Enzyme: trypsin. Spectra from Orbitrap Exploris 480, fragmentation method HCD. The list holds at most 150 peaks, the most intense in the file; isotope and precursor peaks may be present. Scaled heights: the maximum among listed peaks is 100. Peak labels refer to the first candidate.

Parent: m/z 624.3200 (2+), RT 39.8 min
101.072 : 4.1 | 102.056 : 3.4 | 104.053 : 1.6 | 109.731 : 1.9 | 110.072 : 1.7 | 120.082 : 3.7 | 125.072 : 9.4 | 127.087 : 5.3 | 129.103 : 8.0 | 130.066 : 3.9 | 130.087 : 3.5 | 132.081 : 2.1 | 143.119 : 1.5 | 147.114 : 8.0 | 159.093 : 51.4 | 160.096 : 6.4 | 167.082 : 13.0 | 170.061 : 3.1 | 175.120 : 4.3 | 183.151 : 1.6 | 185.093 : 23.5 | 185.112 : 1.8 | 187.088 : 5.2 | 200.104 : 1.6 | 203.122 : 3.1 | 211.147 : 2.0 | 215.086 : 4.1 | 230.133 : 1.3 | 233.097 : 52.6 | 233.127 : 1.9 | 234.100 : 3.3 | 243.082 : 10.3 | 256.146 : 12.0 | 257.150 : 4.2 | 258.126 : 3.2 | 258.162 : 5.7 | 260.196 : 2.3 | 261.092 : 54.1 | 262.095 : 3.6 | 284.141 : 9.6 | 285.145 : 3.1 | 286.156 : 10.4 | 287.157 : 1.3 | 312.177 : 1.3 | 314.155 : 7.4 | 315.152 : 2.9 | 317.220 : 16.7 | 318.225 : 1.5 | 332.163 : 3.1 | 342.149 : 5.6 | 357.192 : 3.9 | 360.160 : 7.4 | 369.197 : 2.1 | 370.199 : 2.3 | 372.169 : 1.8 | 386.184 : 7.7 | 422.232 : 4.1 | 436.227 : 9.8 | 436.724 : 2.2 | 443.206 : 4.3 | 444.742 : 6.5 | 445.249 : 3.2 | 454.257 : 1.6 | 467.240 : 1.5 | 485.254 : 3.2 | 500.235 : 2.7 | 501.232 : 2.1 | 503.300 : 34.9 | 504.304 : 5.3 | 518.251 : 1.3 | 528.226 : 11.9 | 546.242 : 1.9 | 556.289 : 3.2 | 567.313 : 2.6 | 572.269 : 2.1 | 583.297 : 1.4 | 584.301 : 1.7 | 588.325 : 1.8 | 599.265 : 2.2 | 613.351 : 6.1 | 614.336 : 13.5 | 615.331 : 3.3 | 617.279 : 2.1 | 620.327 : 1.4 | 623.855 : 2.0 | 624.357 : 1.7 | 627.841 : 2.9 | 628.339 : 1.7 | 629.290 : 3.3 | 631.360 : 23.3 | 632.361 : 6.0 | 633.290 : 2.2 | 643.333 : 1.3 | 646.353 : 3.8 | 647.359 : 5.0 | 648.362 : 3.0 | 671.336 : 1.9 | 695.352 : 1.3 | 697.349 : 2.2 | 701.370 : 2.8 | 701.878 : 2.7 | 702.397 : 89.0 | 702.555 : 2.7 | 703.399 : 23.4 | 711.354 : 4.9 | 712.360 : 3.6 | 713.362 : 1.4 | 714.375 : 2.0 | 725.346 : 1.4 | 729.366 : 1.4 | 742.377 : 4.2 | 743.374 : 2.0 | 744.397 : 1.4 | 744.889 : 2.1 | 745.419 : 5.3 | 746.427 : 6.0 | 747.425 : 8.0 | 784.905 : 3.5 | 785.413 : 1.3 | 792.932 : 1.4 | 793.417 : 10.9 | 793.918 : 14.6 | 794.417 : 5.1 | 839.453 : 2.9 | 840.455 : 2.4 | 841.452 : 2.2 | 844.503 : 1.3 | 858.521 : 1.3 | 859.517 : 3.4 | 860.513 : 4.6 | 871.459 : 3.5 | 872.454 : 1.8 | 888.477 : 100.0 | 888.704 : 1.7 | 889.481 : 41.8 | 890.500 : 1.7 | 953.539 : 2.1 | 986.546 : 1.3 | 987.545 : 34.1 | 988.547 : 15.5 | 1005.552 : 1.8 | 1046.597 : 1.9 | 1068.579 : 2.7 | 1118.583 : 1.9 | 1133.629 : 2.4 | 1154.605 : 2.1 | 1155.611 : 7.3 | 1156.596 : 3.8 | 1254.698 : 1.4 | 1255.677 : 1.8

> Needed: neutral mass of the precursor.
From (m/z − 1.00728) × 2 we get 1246.625 Da.

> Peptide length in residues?
The peptide is 10 residues long.

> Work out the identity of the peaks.
m/z 147.114: y1
m/z 260.196: y2
m/z 317.220: y3
m/z 503.300: y4
m/z 631.360: y5
m/z 702.397: y6
m/z 888.477: y7
m/z 444.742: y7++
m/z 987.545: y8
m/z 1118.583: y9
m/z 261.092: b2
m/z 360.160: b3
m/z 546.242: b4
m/z 617.279: b5
m/z 129.103: y1-H2O
m/z 130.087: y1-NH3
m/z 614.336: y5-NH3
m/z 871.459: y7-NH3
m/z 436.227: y7-NH3++
m/z 243.082: b2-H2O
m/z 342.149: b3-H2O
m/z 528.226: b4-H2O
m/z 599.265: b5-H2O
m/z 102.056: a1
m/z 233.097: a2
m/z 332.163: a3
m/z 200.104: int(AQ)
m/z 258.126: int(WA)
m/z 258.162: int(VW-CO)
m/z 286.156: int(VW)
m/z 357.192: int(VWA)
m/z 372.169: int(QWG)
m/z 386.184: int(WAQ)
m/z 443.206: int(AQWG)
m/z 485.254: int(VWAQ)
m/z 101.072: immonium Q
m/z 104.053: immonium M
m/z 159.093: immonium W
m/z 160.096: immonium W isotope
m/z 234.100: a2 isotope
m/z 262.095: b2 isotope
m/z 287.157: int(VW) isotope
m/z 318.225: y3 isotope
m/z 504.304: y4 isotope
m/z 632.361: y5 isotope
m/z 703.399: y6 isotope
m/z 889.481: y7 isotope
m/z 988.547: y8 isotope

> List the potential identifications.
EMVWAQWGLK [0.99]

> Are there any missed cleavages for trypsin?
Zero missed sites.

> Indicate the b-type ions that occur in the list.
b2, b3, b4 and b5.

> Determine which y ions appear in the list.
y1, y2, y3, y4, y5, y6, y7, y8 and y9.